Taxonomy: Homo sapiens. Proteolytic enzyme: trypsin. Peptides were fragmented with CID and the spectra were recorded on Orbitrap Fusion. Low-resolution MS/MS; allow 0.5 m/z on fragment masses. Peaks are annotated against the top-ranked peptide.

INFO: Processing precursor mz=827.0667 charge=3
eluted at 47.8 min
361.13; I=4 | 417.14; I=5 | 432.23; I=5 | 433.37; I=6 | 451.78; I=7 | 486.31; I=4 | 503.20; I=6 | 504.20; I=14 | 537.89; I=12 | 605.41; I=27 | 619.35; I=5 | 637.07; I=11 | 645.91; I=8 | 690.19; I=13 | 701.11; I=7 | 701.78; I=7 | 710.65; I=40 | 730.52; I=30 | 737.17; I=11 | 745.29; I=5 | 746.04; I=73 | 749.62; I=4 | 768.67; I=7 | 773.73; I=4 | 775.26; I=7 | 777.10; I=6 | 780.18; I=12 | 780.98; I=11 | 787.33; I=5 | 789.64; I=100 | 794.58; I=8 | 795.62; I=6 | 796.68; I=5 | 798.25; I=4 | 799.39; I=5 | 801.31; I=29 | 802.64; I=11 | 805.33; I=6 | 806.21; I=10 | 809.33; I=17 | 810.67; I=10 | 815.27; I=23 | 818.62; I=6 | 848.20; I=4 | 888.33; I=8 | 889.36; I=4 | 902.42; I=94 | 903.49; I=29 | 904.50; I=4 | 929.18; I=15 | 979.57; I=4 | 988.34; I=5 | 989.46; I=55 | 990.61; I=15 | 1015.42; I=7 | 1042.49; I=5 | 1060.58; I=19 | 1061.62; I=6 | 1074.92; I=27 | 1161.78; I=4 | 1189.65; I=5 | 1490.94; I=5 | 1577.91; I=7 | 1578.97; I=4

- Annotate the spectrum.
  433.37 -> y3, 504.20 -> y4, 605.41 -> y5, 805.33 -> y7, 902.42 -> y8, 451.78 -> y8^2, 989.46 -> y9, 1060.58 -> y10, 1189.65 -> y11, 361.13 -> b1, 432.23 -> b2, 503.20 -> b3, 730.52 -> b5, 801.31 -> b6, 888.33 -> b7, 537.89 -> b9^2, 1161.78 -> b10, 645.91 -> b11^2, 710.65 -> b12^2, 746.04 -> b13^2, 1577.91 -> b14, 789.64 -> b14^2, 1042.49 -> y10-18, 637.07 -> b11-18^2, 929.18 -> b17-18^2, 889.36 -> b7 iso1, 903.49 -> y8 iso1, 990.61 -> y9 iso1, 1061.62 -> y10 iso1, 1578.97 -> b14 iso1

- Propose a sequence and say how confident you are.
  {"(tmt)-MAAGK(ac)ASGESEEASPSLTAEER": "99%"}

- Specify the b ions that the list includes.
  b1, b2, b3, b5, b6, b7, b9, b10, b11, b12, b13 and b14.

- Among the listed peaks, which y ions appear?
  y3, y4, y5, y7, y8, y9, y10 and y11.

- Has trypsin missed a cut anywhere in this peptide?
  The peptide contains none.